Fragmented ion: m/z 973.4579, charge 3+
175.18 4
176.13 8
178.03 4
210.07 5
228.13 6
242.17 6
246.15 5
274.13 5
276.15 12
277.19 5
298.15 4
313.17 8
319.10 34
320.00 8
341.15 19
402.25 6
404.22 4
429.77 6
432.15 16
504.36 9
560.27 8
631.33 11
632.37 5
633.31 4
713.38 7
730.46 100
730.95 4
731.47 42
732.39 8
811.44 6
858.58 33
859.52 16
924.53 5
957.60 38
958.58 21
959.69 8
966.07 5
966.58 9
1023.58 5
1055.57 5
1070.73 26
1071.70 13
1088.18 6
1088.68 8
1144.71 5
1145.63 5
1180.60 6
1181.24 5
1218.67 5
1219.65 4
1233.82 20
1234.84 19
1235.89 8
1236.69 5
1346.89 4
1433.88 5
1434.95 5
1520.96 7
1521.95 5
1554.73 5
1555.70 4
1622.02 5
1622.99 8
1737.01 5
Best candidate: [+43.0058]-DC[+57.0215]LQALEDGHDTSSIYLVKPENTNR, fairly confident
Modifications: carbamylation on the N-terminus and carbamidomethylation on C2
Chemical formula: C121H192N36O46S
Calculated monoisotopic mass: 2917.3512 Da
Mass error: +0.2 ppm
Cleavages seen: 19 of 24
Measured neutral mass: 2917.352 Da
Peak annotations: 175.18 -> y1, 319.10 -> b2, 404.22 -> a3, 429.77 -> y7 2+, 432.15 -> b3, 504.36 -> y4, 560.27 -> b4, 631.33 -> b5, 632.37 -> b5 isotope, 713.38 -> y6-NH3, 730.46 -> y6, 811.44 -> y14 2+, 858.58 -> y7, 859.52 -> y7 isotope, 957.60 -> y8, 958.58 -> y8 isotope, 966.07 -> y17 2+, 1023.58 -> y18 2+, 1070.73 -> y9, 1071.70 -> y9 isotope, 1088.18 -> y19 2+, 1144.71 -> y20 2+, 1233.82 -> y10, 1234.84 -> y10 isotope, 1346.89 -> y11, 1433.88 -> y12, 1520.96 -> y13, 1521.95 -> y13 isotope, 1554.73 -> b14-H2O, 1622.02 -> y14, 1737.01 -> y15

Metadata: Protease used: trypsin. Precursors were fragmented using HCD. MS2 resolution: low (0.5 m/z tolerance).